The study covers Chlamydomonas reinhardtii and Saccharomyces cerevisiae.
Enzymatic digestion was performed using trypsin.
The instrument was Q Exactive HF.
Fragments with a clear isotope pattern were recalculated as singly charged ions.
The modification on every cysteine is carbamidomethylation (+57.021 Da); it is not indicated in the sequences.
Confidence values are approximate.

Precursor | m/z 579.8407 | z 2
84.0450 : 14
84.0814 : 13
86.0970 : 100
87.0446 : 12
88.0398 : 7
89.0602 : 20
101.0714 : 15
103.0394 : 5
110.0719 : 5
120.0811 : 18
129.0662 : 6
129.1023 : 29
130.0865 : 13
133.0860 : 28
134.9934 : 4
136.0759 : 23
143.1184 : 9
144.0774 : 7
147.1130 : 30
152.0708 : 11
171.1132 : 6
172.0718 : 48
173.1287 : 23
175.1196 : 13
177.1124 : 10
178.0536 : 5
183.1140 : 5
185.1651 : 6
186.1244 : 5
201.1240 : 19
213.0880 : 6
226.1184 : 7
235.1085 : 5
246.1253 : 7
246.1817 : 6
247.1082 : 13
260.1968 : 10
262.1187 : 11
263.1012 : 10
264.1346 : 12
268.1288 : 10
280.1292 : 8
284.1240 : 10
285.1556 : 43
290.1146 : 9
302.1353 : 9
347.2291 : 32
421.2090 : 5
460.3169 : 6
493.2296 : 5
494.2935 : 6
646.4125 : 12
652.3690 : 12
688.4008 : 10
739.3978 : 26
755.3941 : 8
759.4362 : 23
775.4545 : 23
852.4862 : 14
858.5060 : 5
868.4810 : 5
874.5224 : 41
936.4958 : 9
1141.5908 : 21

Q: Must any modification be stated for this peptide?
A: No reportable modification.

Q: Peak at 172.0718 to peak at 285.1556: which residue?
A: That is a gap of 113.0838, so it matches leucine or isoleucine (L/I) (residue mass 113.0841).

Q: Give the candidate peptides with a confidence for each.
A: NGIVESVITVK (very high)

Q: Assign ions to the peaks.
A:
y1: 147.1130
y2: 246.1817
y3: 347.2291
y4: 460.3169
y6: 646.4125
y7: 775.4545
y8: 874.5224
b2: 172.0718
b3: 285.1556
y1-H2O: 129.1023
y1-NH3: 130.0865
b3-NH3: 268.1288
a2: 144.0774
immonium E-H2O: 84.0450
immonium K-NH3: 84.0814
immonium L/I: 86.0970